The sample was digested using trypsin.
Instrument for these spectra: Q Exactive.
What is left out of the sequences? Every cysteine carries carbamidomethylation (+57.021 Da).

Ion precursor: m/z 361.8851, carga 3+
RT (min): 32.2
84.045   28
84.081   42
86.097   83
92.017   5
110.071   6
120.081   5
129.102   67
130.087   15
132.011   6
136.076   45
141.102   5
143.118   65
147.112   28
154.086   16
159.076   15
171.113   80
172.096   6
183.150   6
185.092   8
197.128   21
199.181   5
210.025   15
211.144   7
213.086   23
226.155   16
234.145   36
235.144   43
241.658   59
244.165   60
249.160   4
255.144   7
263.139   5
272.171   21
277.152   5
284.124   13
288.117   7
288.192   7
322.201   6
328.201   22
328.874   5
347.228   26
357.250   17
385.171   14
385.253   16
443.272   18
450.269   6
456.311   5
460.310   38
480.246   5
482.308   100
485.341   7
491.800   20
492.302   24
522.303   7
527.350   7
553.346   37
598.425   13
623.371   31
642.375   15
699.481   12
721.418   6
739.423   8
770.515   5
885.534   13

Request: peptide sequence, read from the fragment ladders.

The neutral mass is 1082.633 Da for the 3+ precursor at m/z 361.8851.

Stepping through the y ions from the C-terminus, beginning from water plus a proton (19.018):
y1 147.112: +128.094 = K
y2 244.165: +97.053 = P
y3 357.250: +113.085 = L/I
y4 485.341: +128.091 = K
y5 598.425: +113.084 = L/I
y6 699.481: +101.056 = T
y7 770.515: +71.034 = A
y8 885.534: +115.019 = D
From: last y ion; to: whole peptide (MH+); difference: 198.11 = a mass that would fit P + T

Together the steps give {198.11}DATLKLPK, with each open stretch written as its mass. L stands for leucine or isoleucine, which have the same mass.

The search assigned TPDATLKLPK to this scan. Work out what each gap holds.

The gap of 198.11 is TP, calculated 198.100.
Whole peptide: calculated 1082.634 Da, measured 1082.633.

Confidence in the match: 0.99
Peak labels:
| m/z | ion |
|---|---|
| 84.081 | immonium K-NH3 |
| 86.097 | immonium L/I |
| 129.102 | y1-H2O |
| 130.087 | y1-NH3 |
| 147.112 | y1 |
| 171.113 | a2 |
| 226.155 | y2-H2O |
| 244.165 | y2 |
| 284.124 | internal PDA |
| 288.117 | internal DAT |
| 328.201 | y9+++ |
| 357.250 | y3 |
| 385.171 | b4 |
| 443.272 | y8++ |
| 485.341 | y4 |
| 491.800 | y9++ |
| 492.302 | y9++ M+1 |
| 598.425 | y5 |
| 699.481 | y6 |
| 770.515 | y7 |
| 885.534 | y8 |